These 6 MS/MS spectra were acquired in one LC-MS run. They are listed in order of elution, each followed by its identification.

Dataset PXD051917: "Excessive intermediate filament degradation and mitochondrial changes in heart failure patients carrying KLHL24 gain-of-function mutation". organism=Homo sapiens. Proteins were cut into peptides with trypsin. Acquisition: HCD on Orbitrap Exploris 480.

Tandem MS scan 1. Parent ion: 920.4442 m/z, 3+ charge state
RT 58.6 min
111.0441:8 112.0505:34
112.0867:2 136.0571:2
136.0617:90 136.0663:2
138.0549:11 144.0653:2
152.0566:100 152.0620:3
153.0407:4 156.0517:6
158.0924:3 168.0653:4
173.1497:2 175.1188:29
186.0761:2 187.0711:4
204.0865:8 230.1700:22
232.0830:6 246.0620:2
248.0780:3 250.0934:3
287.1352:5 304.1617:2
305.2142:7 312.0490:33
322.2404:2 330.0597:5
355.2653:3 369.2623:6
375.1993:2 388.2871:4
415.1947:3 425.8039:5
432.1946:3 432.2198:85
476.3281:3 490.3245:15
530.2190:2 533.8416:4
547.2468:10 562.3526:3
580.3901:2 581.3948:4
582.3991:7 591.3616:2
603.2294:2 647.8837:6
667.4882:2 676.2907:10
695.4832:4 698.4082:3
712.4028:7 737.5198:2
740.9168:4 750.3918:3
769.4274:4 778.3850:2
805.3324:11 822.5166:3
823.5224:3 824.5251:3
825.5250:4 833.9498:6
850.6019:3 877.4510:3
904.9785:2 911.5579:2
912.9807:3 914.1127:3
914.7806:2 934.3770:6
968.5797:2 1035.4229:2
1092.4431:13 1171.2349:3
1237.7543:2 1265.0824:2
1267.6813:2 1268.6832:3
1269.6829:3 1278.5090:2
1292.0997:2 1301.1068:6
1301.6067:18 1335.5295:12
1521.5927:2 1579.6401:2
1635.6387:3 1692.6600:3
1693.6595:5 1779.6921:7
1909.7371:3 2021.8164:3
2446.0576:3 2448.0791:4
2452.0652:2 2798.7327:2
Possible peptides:
  [TMTpro]-K[TMTpro]LESGGGGEGGEGTEEEDGAER via the M+1 peak - 0.99
Molecular formula: C99[13C]14H182N28[15N]4O47
Protein match: Protein arginine N-methyltransferase 6 (PRMT6, Q96LA8)
Protein's organism: Homo sapiens
Peak assignments:
- 112.0867: immonium R-NH3
- 158.0924: y1-NH3
- 175.1188: y1
- 287.1352: y2-NH3
- 304.1617: y2
- 305.2142: tag ion
- 369.2623: b1 2+
- 375.1993: y3
- 415.1947: y4-NH3
- 425.8039: b2 2+
- 432.2198: y4
- 490.3245: b3 2+
- 530.2190: y5-NH3
- 533.8416: b4 2+
- 547.2468: y5
- 562.3526: b5 2+
- 647.8837: b8 2+
- 676.2907: y6
- 712.4028: b9 2+
- 737.5198: b1
- 740.9168: b10 2+
- 769.4274: b11 2+
- 805.3324: y7
- 833.9498: b12 2+
- 850.6019: b2
- 912.9807: b14 2+
- 914.1127: p-H2O 3+
- 934.3770: y8
- 1035.4229: y9
- 1092.4431: y10
- 1278.5090: y12
- 1335.5295: y13
- 1521.5927: y15
- 1635.6387: y17
- 1692.6600: y18
- 1693.6595: y18 13C
- 1779.6921: y19
- 2021.8164: y21

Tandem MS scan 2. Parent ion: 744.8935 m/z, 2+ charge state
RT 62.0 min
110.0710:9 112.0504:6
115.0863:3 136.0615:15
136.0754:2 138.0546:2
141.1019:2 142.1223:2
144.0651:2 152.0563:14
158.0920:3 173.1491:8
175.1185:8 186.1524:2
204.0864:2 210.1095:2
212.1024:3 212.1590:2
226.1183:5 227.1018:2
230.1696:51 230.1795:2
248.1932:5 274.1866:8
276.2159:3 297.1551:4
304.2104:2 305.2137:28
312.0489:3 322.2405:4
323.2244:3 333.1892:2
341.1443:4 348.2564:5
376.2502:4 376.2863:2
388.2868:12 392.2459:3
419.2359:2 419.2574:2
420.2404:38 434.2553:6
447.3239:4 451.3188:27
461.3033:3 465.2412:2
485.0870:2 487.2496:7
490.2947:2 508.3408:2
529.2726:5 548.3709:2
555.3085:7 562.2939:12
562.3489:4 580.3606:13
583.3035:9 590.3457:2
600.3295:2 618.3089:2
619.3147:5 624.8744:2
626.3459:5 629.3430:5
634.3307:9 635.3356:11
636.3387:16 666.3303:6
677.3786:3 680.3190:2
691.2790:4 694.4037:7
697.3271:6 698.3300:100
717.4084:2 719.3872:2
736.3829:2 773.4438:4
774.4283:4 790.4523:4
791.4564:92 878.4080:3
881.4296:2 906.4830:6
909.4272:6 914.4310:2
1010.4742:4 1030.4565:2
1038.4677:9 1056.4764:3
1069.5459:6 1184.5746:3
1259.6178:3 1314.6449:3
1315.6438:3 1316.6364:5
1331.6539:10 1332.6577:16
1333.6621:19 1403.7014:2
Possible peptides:
  [TMTpro]-DYDPNEK[TMTpro] - 0.99
Molecular formula: C53[13C]14H103N11[15N]4O22
Peak assignments:
- 136.0754: immonium Y
- 212.1024: internal PN
- 305.2137: tag ion
- 341.1443: internal PNE
- 392.2459: a1
- 420.2404: b1
- 451.3188: y1
- 555.3085: a2
- 562.3489: y2-H2O
- 580.3606: y2
- 583.3035: b2
- 677.3786: y3-NH3
- 680.3190: b3-H2O
- 694.4037: y3
- 698.3300: b3
- 736.3829: p-NH3 2+
- 773.4438: y4-H2O
- 774.4283: y4-NH3
- 791.4564: y4
- 881.4296: a5
- 906.4830: y5
- 909.4272: b5
- 1010.4742: a6
- 1038.4677: b6
- 1069.5459: y6

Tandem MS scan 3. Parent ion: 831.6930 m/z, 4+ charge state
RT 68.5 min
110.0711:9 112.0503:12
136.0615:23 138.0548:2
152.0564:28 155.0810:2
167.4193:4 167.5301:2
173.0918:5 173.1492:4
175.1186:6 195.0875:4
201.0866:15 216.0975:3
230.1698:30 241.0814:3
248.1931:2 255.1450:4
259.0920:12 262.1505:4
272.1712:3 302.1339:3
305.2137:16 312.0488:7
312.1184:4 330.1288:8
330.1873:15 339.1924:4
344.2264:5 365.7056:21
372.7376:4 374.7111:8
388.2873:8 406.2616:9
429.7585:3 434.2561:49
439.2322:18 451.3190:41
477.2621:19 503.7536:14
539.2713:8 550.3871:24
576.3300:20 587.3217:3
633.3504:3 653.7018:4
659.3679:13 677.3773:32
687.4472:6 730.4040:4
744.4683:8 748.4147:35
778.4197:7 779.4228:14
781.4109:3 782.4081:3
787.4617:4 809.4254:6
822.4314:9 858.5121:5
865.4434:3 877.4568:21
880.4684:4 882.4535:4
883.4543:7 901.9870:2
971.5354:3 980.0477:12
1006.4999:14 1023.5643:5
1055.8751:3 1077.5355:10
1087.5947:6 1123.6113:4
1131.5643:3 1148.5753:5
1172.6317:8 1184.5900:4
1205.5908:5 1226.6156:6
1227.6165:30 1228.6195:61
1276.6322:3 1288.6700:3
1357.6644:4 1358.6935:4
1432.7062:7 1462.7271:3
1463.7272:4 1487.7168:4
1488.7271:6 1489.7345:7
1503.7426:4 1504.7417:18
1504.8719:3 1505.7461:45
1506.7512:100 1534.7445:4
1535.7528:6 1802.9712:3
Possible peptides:
  [TMTpro]-GDVTAEEAAGASPAK[TMTpro]AN[Deamidated]GQENGHVK[TMTpro] via the M+2 peak - 0.90
Molecular formula: C122[13C]21H232N34[15N]6O49
Protein match: MARCKS-related protein (MARCKSL1, P49006)
Protein's organism: Homo sapiens
Peak assignments:
- 110.0711: immonium H
- 216.0975: internal GAS
- 302.1339: internal TAE
- 305.2137: tag ion
- 312.1184: internal AEE-H2O
- 330.1288: internal AEE
- 344.2264: y3 2+
- 372.7376: y4 2+
- 429.7585: y5 2+
- 451.3190: y1
- 477.2621: b2
- 550.3871: y2
- 576.3300: b3
- 653.7018: y13 3+
- 659.3679: b4-H2O
- 677.3773: b4
- 687.4472: y3
- 730.4040: b5-H2O
- 744.4683: y4
- 748.4147: b5
- 787.4617: internal PAK[TMTpro]AN[Deamidated]
- 858.5121: y5
- 877.4568: b6
- 971.5354: y13-NH3 2+
- 980.0477: y13 2+
- 1006.4999: b7
- 1023.5643: y14 2+
- 1077.5355: b8
- 1087.5947: y16 2+
- 1148.5753: b9
- 1172.6317: y8
- 1205.5908: b10
- 1276.6322: b11
- 1358.6935: y10

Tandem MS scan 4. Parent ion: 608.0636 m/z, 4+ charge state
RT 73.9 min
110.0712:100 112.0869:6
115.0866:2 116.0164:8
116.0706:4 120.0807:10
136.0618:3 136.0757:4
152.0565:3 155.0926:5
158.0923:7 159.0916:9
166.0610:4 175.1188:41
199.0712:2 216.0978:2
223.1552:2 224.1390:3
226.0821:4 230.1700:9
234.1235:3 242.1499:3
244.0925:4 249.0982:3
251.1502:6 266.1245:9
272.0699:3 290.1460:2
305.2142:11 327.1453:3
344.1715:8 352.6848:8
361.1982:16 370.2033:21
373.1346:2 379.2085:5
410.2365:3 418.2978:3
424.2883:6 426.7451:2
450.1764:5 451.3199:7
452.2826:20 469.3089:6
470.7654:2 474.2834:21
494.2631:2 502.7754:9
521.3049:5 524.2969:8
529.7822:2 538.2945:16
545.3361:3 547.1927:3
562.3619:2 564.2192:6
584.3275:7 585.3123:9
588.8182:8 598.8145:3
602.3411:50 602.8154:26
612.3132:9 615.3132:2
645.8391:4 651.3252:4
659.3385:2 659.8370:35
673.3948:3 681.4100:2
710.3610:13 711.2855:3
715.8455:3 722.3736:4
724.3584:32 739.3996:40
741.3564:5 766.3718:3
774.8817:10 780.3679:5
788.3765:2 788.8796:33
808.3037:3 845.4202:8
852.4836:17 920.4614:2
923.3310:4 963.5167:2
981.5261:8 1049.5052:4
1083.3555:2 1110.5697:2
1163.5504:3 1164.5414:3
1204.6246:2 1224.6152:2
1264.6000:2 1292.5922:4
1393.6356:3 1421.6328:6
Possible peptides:
  [TMTpro]-TRQEQGAENEELHQLWR via the M+1 peak - 0.99
Molecular formula: C97[13C]7H163N31[15N]2O34
Protein match: Superkiller complex protein 3 (SKIC3, Q6PGP7)
Protein's organism: Homo sapiens
Peak assignments:
- 110.0712: immonium H
- 112.0869: immonium R-NH3
- 158.0923: y1-NH3
- 159.0916: immonium W
- 175.1188: y1
- 216.0978: internal EN-CO
- 223.1552: internal LH-CO
- 226.0821: internal EN-H2O
- 242.1499: internal QL
- 244.0925: internal EN
- 251.1502: internal LH
- 266.1245: internal HQ
- 305.2142: tag ion
- 344.1715: y2-NH3
- 361.1982: y2
- 370.2033: y5 2+
- 373.1346: internal ENE
- 379.2085: internal LHQ
- 410.2365: b4 2+
- 426.7451: y6 2+
- 474.2834: y3
- 494.2631: b6-NH3 2+
- 502.7754: b6 2+
- 529.7822: b7-NH3 2+
- 538.2945: b7 2+
- 545.3361: b2-NH3
- 562.3619: b2
- 584.3275: y4-H2O
- 585.3123: y4-NH3
- 602.3411: y4
- 602.8154: b8 2+
- 651.3252: b9-NH3 2+
- 659.8370: b9 2+
- 673.3948: b3-NH3
- 715.8455: b10-NH3 2+
- 722.3736: y5-NH3
- 724.3584: b10 2+
- 739.3996: y5
- 741.3564: y12 2+
- 780.3679: b11-NH3 2+
- 788.8796: b11 2+
- 845.4202: b12 2+
- 852.4836: y6
- 963.5167: y7-H2O
- 981.5261: y7
- 1110.5697: y8
- 1204.6246: b8
- 1224.6152: y9

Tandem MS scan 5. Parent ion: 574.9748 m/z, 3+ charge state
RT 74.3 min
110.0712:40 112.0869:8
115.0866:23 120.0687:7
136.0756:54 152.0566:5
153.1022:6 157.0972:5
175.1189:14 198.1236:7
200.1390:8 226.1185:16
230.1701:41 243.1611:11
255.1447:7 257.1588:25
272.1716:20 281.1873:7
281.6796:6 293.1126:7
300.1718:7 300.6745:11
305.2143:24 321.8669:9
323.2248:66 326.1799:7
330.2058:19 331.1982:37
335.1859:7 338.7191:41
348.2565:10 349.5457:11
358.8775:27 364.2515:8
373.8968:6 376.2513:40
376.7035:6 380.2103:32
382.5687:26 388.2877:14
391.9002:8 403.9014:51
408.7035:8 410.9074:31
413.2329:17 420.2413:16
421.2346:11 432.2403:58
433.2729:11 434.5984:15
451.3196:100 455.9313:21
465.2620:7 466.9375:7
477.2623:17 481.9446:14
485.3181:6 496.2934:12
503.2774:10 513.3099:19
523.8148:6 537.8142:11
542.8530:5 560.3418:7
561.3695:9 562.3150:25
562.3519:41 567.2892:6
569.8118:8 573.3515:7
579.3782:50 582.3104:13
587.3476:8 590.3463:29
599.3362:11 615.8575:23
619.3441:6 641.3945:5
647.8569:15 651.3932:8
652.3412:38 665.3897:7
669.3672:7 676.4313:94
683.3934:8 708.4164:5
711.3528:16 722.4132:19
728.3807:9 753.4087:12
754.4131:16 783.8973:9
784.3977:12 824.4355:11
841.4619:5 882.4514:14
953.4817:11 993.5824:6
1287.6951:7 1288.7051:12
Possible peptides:
  [TMTpro]-N[Deamidated]GLYEIENGRPR - 0.99
Molecular formula: C68[13C]7H120N20[15N]2O24
Protein match: ADP-ribose pyrophosphatase, mitochondrial (NUDT9, Q9BW91)
Protein's organism: Homo sapiens
Peak assignments:
- 112.0869: immonium R-NH3
- 136.0756: immonium Y
- 175.1189: y1
- 255.1447: y2-NH3
- 272.1716: y2
- 300.1718: y5 2+
- 305.2143: tag ion
- 420.2413: b1
- 421.2346: y7 2+
- 477.2623: b2
- 562.3519: a3
- 567.2892: y9 2+
- 582.3104: y5-NH3
- 590.3463: b3
- 599.3362: y5
- 652.3412: y11 2+
- 711.3528: y6-NH3
- 728.3807: y6
- 753.4087: b4
- 824.4355: y7-NH3
- 841.4619: y7
- 882.4514: b5
- 953.4817: y8-NH3

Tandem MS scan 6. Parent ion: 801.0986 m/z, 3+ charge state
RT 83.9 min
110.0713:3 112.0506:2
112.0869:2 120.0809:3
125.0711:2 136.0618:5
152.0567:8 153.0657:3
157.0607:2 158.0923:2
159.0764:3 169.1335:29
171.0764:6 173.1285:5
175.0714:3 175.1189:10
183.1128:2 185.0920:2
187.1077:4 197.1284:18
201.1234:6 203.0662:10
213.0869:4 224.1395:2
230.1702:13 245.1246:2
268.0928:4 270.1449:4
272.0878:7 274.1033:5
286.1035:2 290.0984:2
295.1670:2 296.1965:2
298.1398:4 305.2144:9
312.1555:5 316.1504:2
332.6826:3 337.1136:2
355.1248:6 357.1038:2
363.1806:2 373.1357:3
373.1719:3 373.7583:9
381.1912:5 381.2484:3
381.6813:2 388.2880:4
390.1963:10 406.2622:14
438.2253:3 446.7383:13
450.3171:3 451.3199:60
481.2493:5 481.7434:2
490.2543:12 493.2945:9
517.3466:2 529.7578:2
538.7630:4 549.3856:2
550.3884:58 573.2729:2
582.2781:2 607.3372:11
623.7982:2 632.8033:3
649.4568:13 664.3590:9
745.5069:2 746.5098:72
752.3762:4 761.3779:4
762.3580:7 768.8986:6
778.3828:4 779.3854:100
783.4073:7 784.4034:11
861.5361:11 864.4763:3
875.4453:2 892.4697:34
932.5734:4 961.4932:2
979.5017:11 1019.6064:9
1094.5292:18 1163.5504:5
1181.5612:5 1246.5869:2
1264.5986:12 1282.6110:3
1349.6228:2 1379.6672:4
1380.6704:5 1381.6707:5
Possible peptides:
  [TMTpro]-TSNGDLSDSTVSADPVVK[TMTpro] via the M+1 peak - 0.99
Molecular formula: C89[13C]14H172N22[15N]4O38
Protein match: WASH complex subunit 4 (WASHC4, Q2M389)
Protein's organism: Homo sapiens
Peak assignments:
- 159.0764: internal SA
- 169.1335: internal PV-CO
- 173.1285: internal LS-CO
- 175.0714: internal SD-CO
- 183.1128: internal LS-H2O
- 185.0920: internal DP-CO
- 187.1077: internal VS
- 197.1284: internal PV
- 201.1234: internal LS
- 203.0662: internal SD
- 213.0869: internal DP
- 272.0878: internal SDS-H2O
- 274.1033: internal SAD
- 290.0984: internal SDS
- 296.1965: internal PVV
- 298.1398: internal DLS-H2O
- 305.2144: tag ion
- 312.1555: internal DPV
- 316.1504: internal DLS
- 373.1719: internal GDLS
- 373.7583: y4 2+
- 406.2622: b1
- 451.3199: y1
- 493.2945: b2
- 550.3884: y2
- 607.3372: b3
- 649.4568: y3
- 664.3590: b4
- 746.5098: y4
- 761.3779: b5-H2O
- 762.3580: b5-NH3
- 779.3854: b5
- 861.5361: y5
- 864.4763: a6
- 875.4453: b6-NH3
- 892.4697: b6
- 932.5734: y6
- 961.4932: b7-H2O
- 979.5017: b7
- 1019.6064: y7
- 1094.5292: b8
- 1163.5504: b9-H2O
- 1181.5612: b9
- 1264.5986: b10-H2O
- 1282.6110: b10
- 1381.6707: b11